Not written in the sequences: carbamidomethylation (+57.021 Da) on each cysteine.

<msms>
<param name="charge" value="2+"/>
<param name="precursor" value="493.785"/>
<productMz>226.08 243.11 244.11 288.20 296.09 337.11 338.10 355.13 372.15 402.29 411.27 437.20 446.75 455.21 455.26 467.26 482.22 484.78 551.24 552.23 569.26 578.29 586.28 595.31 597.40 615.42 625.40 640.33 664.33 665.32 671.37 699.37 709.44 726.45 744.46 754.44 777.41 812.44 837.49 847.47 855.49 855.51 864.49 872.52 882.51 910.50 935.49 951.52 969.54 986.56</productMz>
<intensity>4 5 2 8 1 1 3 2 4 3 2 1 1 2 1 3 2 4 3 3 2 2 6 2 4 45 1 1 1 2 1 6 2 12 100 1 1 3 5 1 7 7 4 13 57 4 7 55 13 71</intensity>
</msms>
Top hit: NQEK[hydroxyisobutyryl]ILR
Assignment confidence: very likely
Elemental formula: C42H75N13O14; Explained intensity: 60%; Observed mass: 985.555 Da; Order not shown by the fragments: L6-R7
Ion assignments: b2-17 = 226.08; b2 = 243.11; y2 = 288.20; b3-17 = 355.13; b3 = 372.15; precursor-18^2 = 484.78; b4-17 = 569.26; b4 = 586.28; y4-18 = 597.40; y4 = 615.42; a5 = 671.37; b5 = 699.37; y5-18 = 726.45; y5 = 744.46; y6-17 = 855.49; y6 = 872.52; precursor = 986.56

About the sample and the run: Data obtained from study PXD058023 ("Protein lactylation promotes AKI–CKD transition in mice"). Sampled organism(s): Mus musculus. The study asks whether protein lactylation drives the transition from acute kidney injury to chronic kidney disease in mice. Severe and moderate ischemic AKI models (35 or 25 min bilateral renal ischemia) were compared, and the lactylome of kidney tissue was profiled over time after injury. Conditions of this sample: material: kidney. The protease here was trypsin. Analysis was carried out on timsTOF Pro. Processing: isotope clusters collapsed and converted to charge 1; other peaks left as measured.